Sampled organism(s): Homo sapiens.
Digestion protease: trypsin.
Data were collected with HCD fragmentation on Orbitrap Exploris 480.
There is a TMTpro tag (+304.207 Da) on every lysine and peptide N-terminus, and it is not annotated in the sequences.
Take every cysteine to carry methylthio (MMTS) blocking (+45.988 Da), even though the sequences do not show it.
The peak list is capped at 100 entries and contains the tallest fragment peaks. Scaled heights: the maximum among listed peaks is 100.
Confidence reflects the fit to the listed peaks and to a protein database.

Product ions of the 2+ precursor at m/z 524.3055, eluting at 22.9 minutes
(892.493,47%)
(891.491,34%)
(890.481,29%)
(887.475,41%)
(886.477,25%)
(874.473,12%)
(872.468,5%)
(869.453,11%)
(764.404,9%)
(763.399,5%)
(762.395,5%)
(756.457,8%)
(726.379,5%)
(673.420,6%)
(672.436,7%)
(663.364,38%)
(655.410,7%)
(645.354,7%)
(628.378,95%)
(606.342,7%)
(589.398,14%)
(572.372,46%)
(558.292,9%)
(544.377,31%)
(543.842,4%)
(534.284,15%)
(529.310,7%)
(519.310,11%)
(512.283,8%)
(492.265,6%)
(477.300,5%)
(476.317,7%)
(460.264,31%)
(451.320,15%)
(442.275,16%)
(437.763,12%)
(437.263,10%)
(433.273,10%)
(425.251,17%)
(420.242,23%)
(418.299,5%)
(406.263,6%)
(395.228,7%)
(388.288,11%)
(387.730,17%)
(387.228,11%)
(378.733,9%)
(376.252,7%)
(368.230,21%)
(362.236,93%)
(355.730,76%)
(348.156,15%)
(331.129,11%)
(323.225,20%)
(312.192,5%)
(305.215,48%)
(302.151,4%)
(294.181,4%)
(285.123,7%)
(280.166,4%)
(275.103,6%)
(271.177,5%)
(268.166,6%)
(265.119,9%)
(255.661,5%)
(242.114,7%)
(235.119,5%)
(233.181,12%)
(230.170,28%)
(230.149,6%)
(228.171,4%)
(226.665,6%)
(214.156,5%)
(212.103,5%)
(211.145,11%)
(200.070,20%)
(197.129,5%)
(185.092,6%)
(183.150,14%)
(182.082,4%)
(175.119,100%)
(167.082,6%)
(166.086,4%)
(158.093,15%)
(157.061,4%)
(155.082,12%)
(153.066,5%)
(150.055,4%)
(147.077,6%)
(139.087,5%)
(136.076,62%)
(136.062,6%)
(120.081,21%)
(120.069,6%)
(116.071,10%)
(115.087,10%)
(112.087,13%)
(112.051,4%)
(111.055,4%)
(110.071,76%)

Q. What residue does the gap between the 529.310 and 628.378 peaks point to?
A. The step is 99.068; valine (V) has residue mass 99.068 and matches it.

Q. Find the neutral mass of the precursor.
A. 1046.596 Da, which is the difference m/z − 1.00728 multiplied by 2.

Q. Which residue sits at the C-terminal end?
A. Arginine, written R.

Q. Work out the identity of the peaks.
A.
175.119 → y(1) +R
442.275 → y(4) +GPL
529.310 → y(5) +S
628.378 → y(6) +V
420.242 → b(1) +D
519.310 → b(2) +V
606.342 → b(3) +S
663.364 → b(4) +G
158.093 → y(1)-NH3
271.177 → y(2)-NH3
368.230 → y(3)-NH3
425.251 → y(4)-NH3
512.283 → y(5)-NH3
645.354 → b(4)-H2O
242.114 → internal SGP
268.166 → internal GPL
112.087 → imm. R-NH3
305.215 → intact tag

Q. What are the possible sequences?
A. DVSGPLR
Est. probability: 0.95